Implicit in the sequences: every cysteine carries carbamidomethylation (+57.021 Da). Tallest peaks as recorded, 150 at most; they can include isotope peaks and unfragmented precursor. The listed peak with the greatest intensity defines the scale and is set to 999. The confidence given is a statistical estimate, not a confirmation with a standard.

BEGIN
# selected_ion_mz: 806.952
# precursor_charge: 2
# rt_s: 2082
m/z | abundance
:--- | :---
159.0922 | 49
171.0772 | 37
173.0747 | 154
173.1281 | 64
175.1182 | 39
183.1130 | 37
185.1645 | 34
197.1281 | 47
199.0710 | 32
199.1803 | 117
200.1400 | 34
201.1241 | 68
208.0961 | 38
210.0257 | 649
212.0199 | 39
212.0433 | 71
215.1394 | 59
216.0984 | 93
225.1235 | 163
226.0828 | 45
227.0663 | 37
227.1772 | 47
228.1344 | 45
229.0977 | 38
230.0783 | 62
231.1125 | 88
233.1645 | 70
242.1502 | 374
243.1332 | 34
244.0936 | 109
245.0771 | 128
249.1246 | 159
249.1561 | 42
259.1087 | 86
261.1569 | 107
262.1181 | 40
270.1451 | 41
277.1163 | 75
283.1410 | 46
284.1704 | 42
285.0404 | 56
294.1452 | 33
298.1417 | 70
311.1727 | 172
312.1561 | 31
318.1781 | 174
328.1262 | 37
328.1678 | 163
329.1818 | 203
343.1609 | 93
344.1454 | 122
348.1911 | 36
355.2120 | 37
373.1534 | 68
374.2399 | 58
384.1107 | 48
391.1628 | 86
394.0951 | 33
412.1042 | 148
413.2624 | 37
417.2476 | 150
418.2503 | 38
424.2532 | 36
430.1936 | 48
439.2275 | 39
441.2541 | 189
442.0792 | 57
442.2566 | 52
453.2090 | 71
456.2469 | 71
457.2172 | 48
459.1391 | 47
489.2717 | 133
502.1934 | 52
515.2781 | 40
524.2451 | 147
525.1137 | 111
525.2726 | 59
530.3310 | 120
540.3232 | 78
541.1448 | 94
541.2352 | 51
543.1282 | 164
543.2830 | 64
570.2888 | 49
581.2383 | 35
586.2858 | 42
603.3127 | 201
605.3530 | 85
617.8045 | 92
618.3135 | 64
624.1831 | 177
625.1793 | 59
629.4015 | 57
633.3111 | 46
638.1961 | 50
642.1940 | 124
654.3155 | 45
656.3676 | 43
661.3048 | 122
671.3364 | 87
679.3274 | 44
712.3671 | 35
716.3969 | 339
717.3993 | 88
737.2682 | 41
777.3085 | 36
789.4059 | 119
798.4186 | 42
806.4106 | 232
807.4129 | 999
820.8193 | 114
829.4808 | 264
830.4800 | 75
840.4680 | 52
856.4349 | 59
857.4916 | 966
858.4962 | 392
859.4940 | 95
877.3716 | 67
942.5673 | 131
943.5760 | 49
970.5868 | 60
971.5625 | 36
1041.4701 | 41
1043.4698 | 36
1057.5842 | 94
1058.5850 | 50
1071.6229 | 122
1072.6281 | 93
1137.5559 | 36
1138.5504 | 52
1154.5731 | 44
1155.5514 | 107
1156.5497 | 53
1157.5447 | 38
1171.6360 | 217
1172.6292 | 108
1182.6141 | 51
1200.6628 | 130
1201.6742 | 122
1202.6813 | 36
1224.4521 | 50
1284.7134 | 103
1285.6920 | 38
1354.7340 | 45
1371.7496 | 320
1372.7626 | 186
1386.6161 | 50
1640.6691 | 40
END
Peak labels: 374.2399 -> y3; 489.2717 -> y4; 603.3127 -> y5; 716.3969 -> y6; 829.4808 -> y7; 942.5673 -> y8; 1057.5842 -> y9; 1171.6360 -> y10; 1284.7134 -> y11; 1371.7496 -> y12; 242.1502 -> b2; 329.1818 -> b3; 671.3364 -> b6; 586.2858 -> y5-NH3; 1354.7340 -> y12-NH3; 225.1235 -> b2-NH3; 311.1727 -> b3-H2O; 312.1561 -> b3-NH3; 424.2532 -> b4-H2O; 654.3155 -> b6-NH3; 343.1609 -> internal LND; 430.1936 -> internal SLND; 456.2469 -> internal LNDI; 717.3993 -> y6 13C; 830.4800 -> y7 13C; 943.5760 -> y8 13C; 1058.5850 -> y9 13C; 1172.6292 -> y10 13C; 1372.7626 -> y12 13C
Suggested sequence: LQSLNDIILNDNIK
Estimated confidence: 99%
Modified residues: none | Theoretical neutral mass: 1611.8832 Da | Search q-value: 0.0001 | Order not shown by the fragments: L1-Q2, N12-K14

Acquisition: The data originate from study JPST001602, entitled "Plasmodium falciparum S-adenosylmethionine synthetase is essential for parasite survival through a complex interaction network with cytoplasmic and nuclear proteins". Sample details: organism: Plasmodium falciparum; strain: NF54; extract: streptavidin pull-down of biotinylated proteins; method: nanoLC-MS/MS Orbitrap Exploris 480 DDA positive mode. Protease: trypsin. Fragmentation | HCD.